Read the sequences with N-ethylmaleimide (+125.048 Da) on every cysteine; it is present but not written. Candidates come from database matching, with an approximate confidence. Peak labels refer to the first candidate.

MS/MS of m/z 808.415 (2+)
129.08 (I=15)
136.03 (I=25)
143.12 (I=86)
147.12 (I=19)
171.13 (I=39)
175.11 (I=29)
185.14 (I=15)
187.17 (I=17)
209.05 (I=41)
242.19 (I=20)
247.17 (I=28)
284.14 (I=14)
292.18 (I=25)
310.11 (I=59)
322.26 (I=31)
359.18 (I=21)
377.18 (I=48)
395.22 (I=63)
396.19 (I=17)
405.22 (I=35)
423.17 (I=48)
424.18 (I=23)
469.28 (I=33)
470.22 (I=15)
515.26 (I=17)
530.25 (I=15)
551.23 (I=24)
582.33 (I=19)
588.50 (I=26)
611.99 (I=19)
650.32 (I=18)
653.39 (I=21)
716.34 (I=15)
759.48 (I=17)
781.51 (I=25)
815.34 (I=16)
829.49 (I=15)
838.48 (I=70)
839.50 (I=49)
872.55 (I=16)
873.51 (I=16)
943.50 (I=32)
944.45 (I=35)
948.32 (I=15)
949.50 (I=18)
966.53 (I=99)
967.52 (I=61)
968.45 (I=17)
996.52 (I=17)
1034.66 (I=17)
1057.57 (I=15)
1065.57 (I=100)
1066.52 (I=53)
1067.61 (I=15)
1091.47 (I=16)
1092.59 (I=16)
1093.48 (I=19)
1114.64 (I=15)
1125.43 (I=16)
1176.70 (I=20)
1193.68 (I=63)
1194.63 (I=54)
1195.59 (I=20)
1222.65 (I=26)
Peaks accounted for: y1 +R = 175.11 | y2 +F = 322.26 | y3 +F = 469.28 | y4 +L = 582.33 | y5 +A = 653.39 | y6 +Q = 781.51 | y7 +G = 838.48 | y8 +Q = 966.53 | y9 +V = 1065.57 | y10 +Q = 1193.68 | b2 +E(+21.98)G = 209.05 | b3 +T = 310.11 | b4 +I = 423.17 | b5 +Q = 551.23 | b6 +V = 650.32 | y8-NH3 = 949.50 | b3-H2O = 292.18 | b4-H2O = 405.22 | a4 = 395.22 | y8 isotope = 967.52 | y9 isotope = 1066.52 | y10 isotope = 1194.63
Top candidate: EGTIQVQGQALFFR with a sodium ion in place of a proton (+21.982 Da) (unlocalised)
Reliability: fairly confident
Protein: Putative protein-lysine deacylase ABHD14B (ABHD14B, Q96IU4) | Protein positions: 9-22 | Observed mass: 1614.815 Da

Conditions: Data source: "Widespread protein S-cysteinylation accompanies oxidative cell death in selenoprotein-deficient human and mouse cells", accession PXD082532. Organisms in this study: Homo sapiens and Mus musculus. Experimental condition: extract: in-gel tryptic digest. Proteins were subjected to digestion with trypsin. Fragmentation: HCD; instrument: Orbitrap Fusion Lumos. MS2 resolution: low (0.5 m/z tolerance).